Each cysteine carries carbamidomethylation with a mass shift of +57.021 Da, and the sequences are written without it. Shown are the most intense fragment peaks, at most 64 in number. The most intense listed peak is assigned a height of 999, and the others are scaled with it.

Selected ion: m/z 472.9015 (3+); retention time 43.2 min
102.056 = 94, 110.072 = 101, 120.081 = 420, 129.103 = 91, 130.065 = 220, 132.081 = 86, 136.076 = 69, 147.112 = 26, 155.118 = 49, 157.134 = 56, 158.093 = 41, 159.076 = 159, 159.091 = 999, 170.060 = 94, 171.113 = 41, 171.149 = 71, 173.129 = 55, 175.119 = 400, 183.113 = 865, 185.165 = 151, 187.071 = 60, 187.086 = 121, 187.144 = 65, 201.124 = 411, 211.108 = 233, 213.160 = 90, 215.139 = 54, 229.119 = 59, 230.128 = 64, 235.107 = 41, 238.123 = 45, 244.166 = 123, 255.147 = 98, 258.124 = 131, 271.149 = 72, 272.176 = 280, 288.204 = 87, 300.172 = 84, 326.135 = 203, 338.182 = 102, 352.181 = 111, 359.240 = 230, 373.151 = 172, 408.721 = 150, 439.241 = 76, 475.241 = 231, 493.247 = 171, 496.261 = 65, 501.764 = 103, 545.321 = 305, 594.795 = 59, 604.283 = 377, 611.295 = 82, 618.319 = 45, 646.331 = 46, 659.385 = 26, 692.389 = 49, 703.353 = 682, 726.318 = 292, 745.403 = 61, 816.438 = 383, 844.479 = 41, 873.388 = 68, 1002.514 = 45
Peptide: EVDAWIVEHYR, probability 99%
Mods: none
Elemental formula: C65H93N17O19
Mass error: -0.5 ppm
Share of listed intensity explained: 60%
Backbone bonds with an ion: 8 of 10
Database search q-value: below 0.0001
Species: Frankia alni
Precursor neutral mass: 1415.683 Da
Order not shown by the fragments: E1-V2, D3-A4
Explained peaks: 159.09: Imm-W, 703.35: y5, 201.12: a2, 175.12: y1, 816.44: y6, 604.28: y4, 272.18: internal WI-CO, 211.11: b2-H2O, 475.24: y3, 326.14: b3-H2O, 373.15: internal DAW, 493.25: y7-NH3 2+, 159.08: internal DA-CO, 185.17: internal IV-CO, 408.72: y6 2+, 258.12: internal AW, 352.18: y5 2+, 501.76: y7 2+, 338.18: y2, 110.07: Imm-H, 102.06: a1, 213.16: internal IV, 300.17: internal WI, 136.08: Imm-Y, 230.13: internal AW-CO, 187.07: internal DA, 594.80: y9 2+, 229.12: b2, 238.12: y3 2+, 1002.51: y7, 158.09: y1-NH3
Apparently also in the isolation window: RGGPAGDDFWALR/3 at m/z 473.24, with 288.20: y2, 359.24: y3, 439.24: b5, 496.26: b6, 545.32: y4, 611.30: b7, 692.39: y5, 726.32: b8, 873.39: b9

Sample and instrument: Biological source: Frankia alni ACN14a. Sample details: strain: ACN14a. For digestion, trypsin was used. The data come from Q Exactive.